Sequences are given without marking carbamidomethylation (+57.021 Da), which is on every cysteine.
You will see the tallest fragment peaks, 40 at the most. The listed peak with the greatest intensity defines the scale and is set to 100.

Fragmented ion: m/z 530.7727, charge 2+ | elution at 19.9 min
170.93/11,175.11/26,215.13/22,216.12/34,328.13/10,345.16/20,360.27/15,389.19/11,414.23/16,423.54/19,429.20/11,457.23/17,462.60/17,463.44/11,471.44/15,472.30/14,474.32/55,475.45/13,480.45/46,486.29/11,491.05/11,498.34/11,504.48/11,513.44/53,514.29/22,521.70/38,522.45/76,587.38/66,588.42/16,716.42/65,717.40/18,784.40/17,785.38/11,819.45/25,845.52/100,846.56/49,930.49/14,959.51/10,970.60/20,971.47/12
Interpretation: TNEELNGKR, probability 99%
PTMs: none
Intensity explained: 61%
Backbone bonds with an ion: 7 of 8
Measured neutral mass: 1059.531 Da
Ions assigned: 175.11 [y1]; 360.27 [y3]; 474.32 [y4]; 587.38 [y5]; 716.42 [y6]; 845.52 [y7]; 423.54 [y7++]; 959.51 [y8]; 480.45 [y8++]; 216.12 [b2]; 345.16 [b3]; 471.44 [y8-H2O++]; 328.13 [b3-NH3]; 457.23 [b4-NH3 or y4-NH3]; 521.70 [parent-H2O++]; 475.45 [y4 13C]; 588.42 [y5 13C]; 717.40 [y6 13C]; 846.56 [y7 13C]

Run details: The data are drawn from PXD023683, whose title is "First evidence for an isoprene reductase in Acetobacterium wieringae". Experimental condition: organism: enrichment culture (Acetobacterium wieringae and Comamonas sp.); material: cells; medium: H2/bicarbonate minimal medium; treatment: isoprene; time: 10 days. Proteins were cut into peptides with trypsin. The mass spectrometer used was Orbitrap Fusion Lumos, with HCD as the fragmentation method. Fragment m/z values are accurate only to about 0.5.